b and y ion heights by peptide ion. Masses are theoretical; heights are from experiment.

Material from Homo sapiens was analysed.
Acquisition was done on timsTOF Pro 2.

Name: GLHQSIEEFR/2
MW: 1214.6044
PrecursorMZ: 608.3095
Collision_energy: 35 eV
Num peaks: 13
308.172 635 b3
322.187 674 y2
436.230 373 b4
451.230 359 y3
523.262 752 b5
580.273 456 y4
636.346 271 b6
693.357 539 y5
765.389 271 b7
780.389 228 y6
894.432 92 b8
908.447 999 y7
1045.506 456 y8

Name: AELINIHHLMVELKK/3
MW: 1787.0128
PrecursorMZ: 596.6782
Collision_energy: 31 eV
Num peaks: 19
275.208 611 y2
517.334 395 y4
521.296 467 b9^2
541.298 690 b5
567.826 999 y9^2
616.403 367 y5
624.368 582 y10^2
681.390 755 y11^2
700.871 518 b12^2
737.932 539 y12^2
747.443 288 y6
794.474 589 y13^2
858.995 489 y14^2
860.527 532 y7
928.500 381 b8
997.586 712 y8
1134.645 187 y9
1271.693 331 b11
1361.772 266 y11

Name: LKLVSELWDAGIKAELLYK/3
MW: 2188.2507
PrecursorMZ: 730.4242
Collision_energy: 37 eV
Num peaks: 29
242.186 755 b2
310.176 528 y2
355.270 479 b3
432.763 577 y7^2
489.305 942 y8^2
536.344 885 y4
553.334 650 y10^2
606.835 552 b11^2
610.848 593 y11^2
665.387 707 y5
670.413 593 b6
703.888 999 y12^2
736.424 414 y6
760.430 853 y13^2
783.497 536 b7
824.951 926 y14^2
864.519 366 y7
868.467 942 y15^2
918.001 723 y16^2
940.548 447 b17^2
969.577 309 b8
974.543 585 y17^2
1034.625 430 y9
1038.591 739 y18^2
1084.604 317 b9
1155.641 479 b10
1212.662 179 b11
1220.688 276 y11
1406.768 398 y12